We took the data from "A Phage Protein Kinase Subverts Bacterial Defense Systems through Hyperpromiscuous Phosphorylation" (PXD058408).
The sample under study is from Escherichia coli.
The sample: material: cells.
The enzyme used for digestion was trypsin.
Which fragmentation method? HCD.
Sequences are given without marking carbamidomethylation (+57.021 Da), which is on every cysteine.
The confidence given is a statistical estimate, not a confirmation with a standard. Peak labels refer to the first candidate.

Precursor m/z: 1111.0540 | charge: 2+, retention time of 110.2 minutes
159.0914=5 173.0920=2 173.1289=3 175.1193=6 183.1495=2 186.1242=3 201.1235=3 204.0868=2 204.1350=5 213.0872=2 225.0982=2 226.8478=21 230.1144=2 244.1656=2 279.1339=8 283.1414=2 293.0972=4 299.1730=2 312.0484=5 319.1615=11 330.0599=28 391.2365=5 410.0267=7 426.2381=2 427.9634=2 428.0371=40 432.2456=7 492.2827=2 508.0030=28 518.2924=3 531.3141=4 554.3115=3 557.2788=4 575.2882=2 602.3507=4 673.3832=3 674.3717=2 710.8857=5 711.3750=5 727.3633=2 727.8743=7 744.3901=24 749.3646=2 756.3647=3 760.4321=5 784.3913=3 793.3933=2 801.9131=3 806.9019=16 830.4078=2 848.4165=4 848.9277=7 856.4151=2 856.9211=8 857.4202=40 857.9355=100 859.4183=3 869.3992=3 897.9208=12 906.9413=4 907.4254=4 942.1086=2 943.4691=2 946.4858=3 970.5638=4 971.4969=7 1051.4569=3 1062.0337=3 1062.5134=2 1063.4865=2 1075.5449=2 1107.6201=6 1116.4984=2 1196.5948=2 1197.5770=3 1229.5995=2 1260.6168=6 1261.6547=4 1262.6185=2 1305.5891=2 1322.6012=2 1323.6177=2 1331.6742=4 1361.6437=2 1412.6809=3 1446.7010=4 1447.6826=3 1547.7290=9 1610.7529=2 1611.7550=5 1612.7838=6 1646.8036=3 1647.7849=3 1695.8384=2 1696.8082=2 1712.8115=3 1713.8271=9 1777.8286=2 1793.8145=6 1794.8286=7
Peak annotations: y2 = 204.1350 | y3 = 319.1615 | y4 = 432.2456 | y5 = 531.3141 | y6 = 602.3507 | y7 = 673.3832 | y8 = 760.4321 | y9 = 946.4858 | y10 = 1075.5449 | y12 = 1260.6168 | y13 = 1331.6742 | y14 = 1446.7010 | y15 = 1547.7290 | y16 = 1646.8036 | y17 = 1777.8286 | b2 = 173.0920 | b6 = 575.2882 | y2-H2O = 186.1242 | b5-H2O = 426.2381 | b6-H2O = 557.2788 | b10-H2O = 943.4691 | imm(W) = 159.0914
Match: TAIGTMVTDAGQEWSAAVIN[+0.9840]GK, probability 0.90
Monoisotopic mass: 2220.0732 Da
Precursor mass error: +9.1 ppm
Share of listed intensity explained: 14%
Backbone bonds with an ion: 16 of 21
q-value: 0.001
Precursor neutral mass: 2220.093 Da
Residues the ladder does not order: T1-A2, I3-T5, G11-Q12, G21-K22